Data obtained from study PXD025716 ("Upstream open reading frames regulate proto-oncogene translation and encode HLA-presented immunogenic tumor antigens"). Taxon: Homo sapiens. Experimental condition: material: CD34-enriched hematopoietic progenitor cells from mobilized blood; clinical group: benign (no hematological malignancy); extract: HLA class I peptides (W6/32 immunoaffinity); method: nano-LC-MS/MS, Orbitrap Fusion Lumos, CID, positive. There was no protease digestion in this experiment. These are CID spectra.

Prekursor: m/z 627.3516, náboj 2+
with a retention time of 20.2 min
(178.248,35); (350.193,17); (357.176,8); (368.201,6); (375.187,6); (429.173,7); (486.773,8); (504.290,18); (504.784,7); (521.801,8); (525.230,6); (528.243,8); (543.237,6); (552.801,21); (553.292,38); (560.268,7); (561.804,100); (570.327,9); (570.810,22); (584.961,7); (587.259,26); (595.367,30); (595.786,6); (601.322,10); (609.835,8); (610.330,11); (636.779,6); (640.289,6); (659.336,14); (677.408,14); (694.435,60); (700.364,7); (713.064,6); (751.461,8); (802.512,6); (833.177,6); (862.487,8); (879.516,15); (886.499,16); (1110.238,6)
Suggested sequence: NPRKVVGQQDL
Confidence: 99%
Also possible: none
PTMs: none
Chemical formula: C53H92N18O17
Monoisotopic mass: 1252.6888 Da
Error: -0.1 ppm
Cleavages seen: 9 of 10
Protein's organism: Homo sapiens
Annotation: 350.193 is b3-H2O, 357.176 is y3-H2O, 368.201 is b3, 375.187 is y3, 429.173 is int GQQD, 504.290 is b9 2+, 521.801 is y9 2+, 543.237 is y5-NH3, 552.801 is b10-H2O 2+, 553.292 is b10-NH3 2+, 560.268 is y5, 561.804 is b10 2+, 570.327 is y10 2+, 595.367 is b5, 659.336 is y6, 677.408 is b6-NH3, 694.435 is b6, 751.461 is b7, 862.487 is b8-NH3, 879.516 is b8, 886.499 is y8